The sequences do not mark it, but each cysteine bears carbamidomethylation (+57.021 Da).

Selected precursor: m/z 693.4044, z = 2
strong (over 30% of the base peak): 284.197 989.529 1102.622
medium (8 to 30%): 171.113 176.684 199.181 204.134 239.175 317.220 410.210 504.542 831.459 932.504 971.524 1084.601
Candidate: GIIIGTGLNTEIGK (confidence 0.99)
Modified residues: none | Molecular formula: C61H108N16O20 | Monoisotopic mass: 1384.7926 Da | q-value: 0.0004 | Taxon: Hypsibius exemplaris | Precursor neutral mass: 1384.794 Da | Order not fixed by the main ion series: G1-I2, G7-E11, G13-K14
Matched peaks: b2 at 171.113; y2 at 204.134; b3 at 284.197; y3 at 317.220; y8 at 831.459; y9 at 932.504; y10-18 at 971.524; y10 at 989.529; y11-18 at 1084.601; y11 at 1102.622

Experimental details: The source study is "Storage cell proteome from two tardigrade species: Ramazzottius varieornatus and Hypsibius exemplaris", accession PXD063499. Species listed for the study: Ramazzottius varieornatus and Hypsibius exemplaris. The sample: material: storage cells; treatment: starved 48 h. The proteins were cleaved with trypsin. Note that the data were acquired on Orbitrap Exploris 480 with HCD fragmentation.